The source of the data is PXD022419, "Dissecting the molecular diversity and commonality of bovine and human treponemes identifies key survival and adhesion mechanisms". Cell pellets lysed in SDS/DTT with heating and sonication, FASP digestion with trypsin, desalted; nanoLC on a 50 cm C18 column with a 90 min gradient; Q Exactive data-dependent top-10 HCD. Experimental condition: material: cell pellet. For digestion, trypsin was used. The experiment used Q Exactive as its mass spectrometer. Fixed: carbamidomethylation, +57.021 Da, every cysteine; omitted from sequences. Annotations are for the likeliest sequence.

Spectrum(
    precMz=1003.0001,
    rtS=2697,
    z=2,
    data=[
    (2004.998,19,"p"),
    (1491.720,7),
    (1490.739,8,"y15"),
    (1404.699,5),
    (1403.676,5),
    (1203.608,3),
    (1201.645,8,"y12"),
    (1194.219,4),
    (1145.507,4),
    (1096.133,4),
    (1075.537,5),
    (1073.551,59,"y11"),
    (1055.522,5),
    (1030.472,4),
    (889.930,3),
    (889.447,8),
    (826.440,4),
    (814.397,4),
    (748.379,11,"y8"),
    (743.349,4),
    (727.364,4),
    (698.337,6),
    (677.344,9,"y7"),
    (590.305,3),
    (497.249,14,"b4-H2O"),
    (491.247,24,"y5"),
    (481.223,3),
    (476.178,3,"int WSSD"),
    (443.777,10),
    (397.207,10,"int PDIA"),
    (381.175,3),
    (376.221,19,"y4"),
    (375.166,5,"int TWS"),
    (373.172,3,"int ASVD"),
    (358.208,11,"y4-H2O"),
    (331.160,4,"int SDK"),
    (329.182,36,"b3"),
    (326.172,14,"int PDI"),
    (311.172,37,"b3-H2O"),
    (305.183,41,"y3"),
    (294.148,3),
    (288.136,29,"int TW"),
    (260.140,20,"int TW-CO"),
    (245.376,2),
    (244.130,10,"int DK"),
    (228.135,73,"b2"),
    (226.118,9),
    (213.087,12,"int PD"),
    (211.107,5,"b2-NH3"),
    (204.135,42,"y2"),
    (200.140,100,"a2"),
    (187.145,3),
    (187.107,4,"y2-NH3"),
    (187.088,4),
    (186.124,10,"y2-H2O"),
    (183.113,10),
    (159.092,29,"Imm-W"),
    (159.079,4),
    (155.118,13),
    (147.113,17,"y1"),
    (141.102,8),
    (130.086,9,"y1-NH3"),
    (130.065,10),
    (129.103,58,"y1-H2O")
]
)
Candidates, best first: {"NITWSSDKPDIASVDATGK": 0.99}
Calculated monoisotopic mass: 2003.9800 Da
Precursor mass error: +2.8 ppm
Explained intensity: 82%
Backbone bonds with an ion: 12 of 18
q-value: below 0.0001
Neutral mass: 2003.986 Da